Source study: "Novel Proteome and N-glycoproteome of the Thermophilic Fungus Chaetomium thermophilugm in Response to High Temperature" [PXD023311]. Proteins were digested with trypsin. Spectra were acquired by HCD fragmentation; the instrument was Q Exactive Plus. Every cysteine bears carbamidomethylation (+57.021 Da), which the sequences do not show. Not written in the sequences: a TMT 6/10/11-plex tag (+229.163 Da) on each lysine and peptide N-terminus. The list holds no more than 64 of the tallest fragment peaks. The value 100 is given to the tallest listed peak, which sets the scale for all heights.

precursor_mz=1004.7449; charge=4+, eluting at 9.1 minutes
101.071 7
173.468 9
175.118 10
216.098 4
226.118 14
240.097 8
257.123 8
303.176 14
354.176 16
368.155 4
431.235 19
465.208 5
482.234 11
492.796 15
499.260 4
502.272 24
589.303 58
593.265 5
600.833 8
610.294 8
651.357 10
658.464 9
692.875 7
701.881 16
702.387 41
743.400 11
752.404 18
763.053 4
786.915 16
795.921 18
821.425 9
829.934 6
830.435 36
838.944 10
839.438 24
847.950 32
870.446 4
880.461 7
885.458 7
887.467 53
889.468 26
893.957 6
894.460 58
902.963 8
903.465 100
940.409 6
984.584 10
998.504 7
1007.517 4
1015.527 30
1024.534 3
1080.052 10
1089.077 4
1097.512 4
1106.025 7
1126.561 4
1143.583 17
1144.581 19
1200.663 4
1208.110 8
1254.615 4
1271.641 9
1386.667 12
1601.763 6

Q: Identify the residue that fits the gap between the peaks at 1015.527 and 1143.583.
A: Subtraction gives 128.056, which matches the residue mass of glutamine (Q) (128.059).

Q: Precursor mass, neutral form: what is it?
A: By the relation M = (m/z − 1.00728) × 4, M is 4014.950 Da.

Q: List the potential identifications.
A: {"AKPNDSETTTSSQPQQQQSQDQQQGQLSAQQR": "very high"}

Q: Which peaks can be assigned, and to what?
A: 903.465 is b13²⁺, 589.303 is y5, 894.460 is b13-H2O²⁺, 887.467 is y8, 702.387 is y6, 1015.527 is y9, 839.438 is b12²⁺, 502.272 is y4, 431.235 is y3, 1144.581 is y10 M+1, 752.404 is b10²⁺, 795.921 is b11²⁺, 1143.583 is y10, 354.176 is int. QPQ, 701.881 is b9²⁺, 786.915 is b11-H2O²⁺, 492.796 is b5²⁺, 226.118 is int. QP, 303.176 is y2, 1386.667 is y12, 743.400 is b10-H2O²⁺, 482.234 is int. QPQQ, 984.584 is b5, 651.357 is b8²⁺, 175.118 is y1, 1080.052 is b16²⁺, 658.464 is b2, 1271.641 is y11, 257.123 is int. QQ, 600.833 is b7²⁺, 610.294 is int. PQQQQ, 1208.110 is b18²⁺, 692.875 is b9-H2O²⁺, 998.504 is y9-NH3, 1106.025 is y19²⁺, 101.071 is immonium Q, 1601.763 is y14, 1254.615 is y11-NH3, 1126.561 is y10-NH3, 870.446 is y8-NH3, 1097.512 is y19-NH3²⁺, 499.260 is y9-H2O²⁺, 1200.663 is b7, 216.098 is int. SQ, 1007.517 is b15-NH3²⁺

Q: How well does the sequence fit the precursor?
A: The m/z calculates to 1004.7481, so the error is -3.2 ppm.

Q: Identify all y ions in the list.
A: y1, y2, y3, y4, y5, y6, y8, y9, y10, y11, y12, y14 and y19.

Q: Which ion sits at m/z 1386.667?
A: The ion y12 gives the peak at m/z 1386.667; it corresponds to the last 12 residues (DQQQGQLSAQQR), charge 1+.

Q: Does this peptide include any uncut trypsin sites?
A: Missed sites: 0.